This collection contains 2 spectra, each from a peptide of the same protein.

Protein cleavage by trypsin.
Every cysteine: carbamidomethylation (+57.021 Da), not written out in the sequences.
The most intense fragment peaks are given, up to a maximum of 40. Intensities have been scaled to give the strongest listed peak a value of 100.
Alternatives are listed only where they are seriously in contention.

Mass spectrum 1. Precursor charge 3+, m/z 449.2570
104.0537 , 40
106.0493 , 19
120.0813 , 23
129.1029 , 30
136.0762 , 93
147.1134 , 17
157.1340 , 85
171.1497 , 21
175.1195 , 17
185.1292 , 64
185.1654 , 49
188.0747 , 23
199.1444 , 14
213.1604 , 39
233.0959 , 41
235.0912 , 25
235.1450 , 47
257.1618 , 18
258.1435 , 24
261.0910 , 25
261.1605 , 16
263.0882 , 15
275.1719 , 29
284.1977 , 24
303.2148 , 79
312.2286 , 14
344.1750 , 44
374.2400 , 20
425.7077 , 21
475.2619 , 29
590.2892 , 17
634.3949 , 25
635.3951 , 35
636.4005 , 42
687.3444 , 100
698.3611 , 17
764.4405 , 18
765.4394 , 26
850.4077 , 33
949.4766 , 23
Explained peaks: y1 +R = 175.1195, y2 +K = 303.2148, y4 +GD = 475.2619, y5 +D = 590.2892, y6 +P = 687.3444, y6^2 = 344.1750, y7 +Y = 850.4077, y7^2 = 425.7077, y8 +V = 949.4766, b2 +IA = 185.1292, a2 = 157.1340, internal-VV-28 = 171.1497, internal-LV-28 = 185.1654, internal-VV = 199.1444, internal-LV = 213.1604, internal-ALV = 284.1977, internal-LVV = 312.2286, imm. Y = 136.0762
Potential peptides:
1. IALVVYPDGDKR 90%

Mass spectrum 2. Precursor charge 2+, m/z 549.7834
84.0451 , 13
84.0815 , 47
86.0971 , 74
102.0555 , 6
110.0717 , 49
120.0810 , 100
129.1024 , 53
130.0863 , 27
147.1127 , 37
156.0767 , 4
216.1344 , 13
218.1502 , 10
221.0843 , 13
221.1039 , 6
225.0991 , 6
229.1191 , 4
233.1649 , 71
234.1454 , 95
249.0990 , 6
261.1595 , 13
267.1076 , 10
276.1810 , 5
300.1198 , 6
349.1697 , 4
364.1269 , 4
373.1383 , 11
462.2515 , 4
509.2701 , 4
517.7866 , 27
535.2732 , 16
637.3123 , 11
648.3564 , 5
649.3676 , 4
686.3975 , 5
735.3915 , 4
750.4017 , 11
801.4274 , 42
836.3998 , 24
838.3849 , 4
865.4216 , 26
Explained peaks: y1 +K = 147.1127, y2 +S = 234.1454, y3 +D = 349.1697, y4 +L = 462.2515, y6 +SV = 648.3564, b5 = 637.3123, b6 +L = 750.4017, b7 +D = 865.4216, y1-18 = 129.1024, y1-17 = 130.0863, y2-18 = 216.1344, b6-64 = 686.3975, b7-64 = 801.4274, a2 = 276.1810, p-64^2 = 517.7866, internal-LD = 229.1191, imm. K-17 = 84.0815, imm. L/I = 86.0971, imm. F = 120.0810
Potential peptides:
1. RFM(+15.99)SVLDSK 99%

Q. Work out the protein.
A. Large ribosomal subunit protein uL2 (rplB, P56030, Helicobacter pylori).

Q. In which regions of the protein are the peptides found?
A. RFMSVLDSK (14-22), IALVVYPDGDKR (91-102).

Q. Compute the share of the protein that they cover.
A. They cover 21 of 276 residues (8%).